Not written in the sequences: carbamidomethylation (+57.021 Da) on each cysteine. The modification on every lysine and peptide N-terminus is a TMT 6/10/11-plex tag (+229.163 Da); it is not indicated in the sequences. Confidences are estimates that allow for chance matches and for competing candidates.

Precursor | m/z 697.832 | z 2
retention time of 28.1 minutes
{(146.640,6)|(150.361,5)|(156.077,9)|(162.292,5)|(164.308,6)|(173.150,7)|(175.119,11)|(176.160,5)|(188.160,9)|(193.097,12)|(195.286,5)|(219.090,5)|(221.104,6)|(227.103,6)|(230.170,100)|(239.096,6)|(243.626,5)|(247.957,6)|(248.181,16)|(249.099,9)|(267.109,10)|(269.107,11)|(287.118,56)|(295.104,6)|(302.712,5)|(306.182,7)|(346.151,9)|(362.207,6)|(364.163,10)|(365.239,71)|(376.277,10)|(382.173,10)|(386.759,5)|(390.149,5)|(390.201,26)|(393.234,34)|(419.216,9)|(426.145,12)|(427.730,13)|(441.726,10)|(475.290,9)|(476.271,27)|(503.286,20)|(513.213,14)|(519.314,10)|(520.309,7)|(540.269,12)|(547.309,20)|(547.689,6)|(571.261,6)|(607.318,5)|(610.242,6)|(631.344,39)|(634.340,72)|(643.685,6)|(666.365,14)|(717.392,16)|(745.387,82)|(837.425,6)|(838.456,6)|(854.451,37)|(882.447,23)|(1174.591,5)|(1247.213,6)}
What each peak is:
230.170: tag ion
745.387: b4
287.118: y2
631.344: b3
854.451: a5
390.201: b1
882.447: b5
503.286: b2
717.392: a4
513.213: y4
269.107: y2-18
364.163: HPE internal
441.726: b5^2+
346.151: HPE-18 internal
475.290: a2
362.207: a1
Proposed peptide: CLQNHPEHM (very strong)
Molecular formula: C55[13C]4H92N17[15N]O17S2
Intensity explained: 46%
Bonds covered: 6 of 8
Organism: Mus musculus

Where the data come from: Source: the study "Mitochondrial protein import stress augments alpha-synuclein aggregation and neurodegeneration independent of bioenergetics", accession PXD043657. Biological source: Mus musculus. Sample conditions: material: spinal cord, Triton X-100 insoluble fraction; extract: 0.5% Triton X-100 insoluble fraction. The digestion used trypsin. The measurements were made on Orbitrap Fusion Lumos.